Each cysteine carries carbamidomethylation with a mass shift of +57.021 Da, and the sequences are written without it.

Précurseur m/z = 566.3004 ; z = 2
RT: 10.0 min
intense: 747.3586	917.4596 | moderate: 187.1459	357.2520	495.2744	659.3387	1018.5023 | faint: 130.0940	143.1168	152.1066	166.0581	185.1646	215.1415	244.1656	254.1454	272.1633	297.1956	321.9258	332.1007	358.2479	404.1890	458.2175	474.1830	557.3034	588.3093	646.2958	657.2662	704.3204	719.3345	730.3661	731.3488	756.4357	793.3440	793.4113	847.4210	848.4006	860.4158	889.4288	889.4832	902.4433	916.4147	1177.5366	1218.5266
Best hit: LTGITEDSPAK, 95%
Elemental formula: C48H82N12O19
Theoretical neutral mass: 1130.5819 Da
Share of listed intensity explained: 52%
Backbone bonds with an ion: 6 of 10
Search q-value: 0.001
Observed mass: 1130.586 Da
Order taken from the database: E6-D7, S8-K11
Fragment annotation: 187.1459: a2, 215.1415: b2, 244.1656: a3, 254.1454: b3-H2O, 272.1633: b3, 297.1956: y3-H2O, 557.3034: precursor-H2O++, 646.2958: y6, 730.3661: b7, 747.3586: y7, 917.4596: y9, 1018.5023: y10

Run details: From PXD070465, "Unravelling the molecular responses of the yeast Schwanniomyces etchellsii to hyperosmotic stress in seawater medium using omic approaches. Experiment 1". Sample details: organism: Schwanniomyces etchellsii; strain: CECT 11406; material: yeast cells. The peptides come from proteins digested with trypsin. The mass spectrometer was TripleTOF 6600+.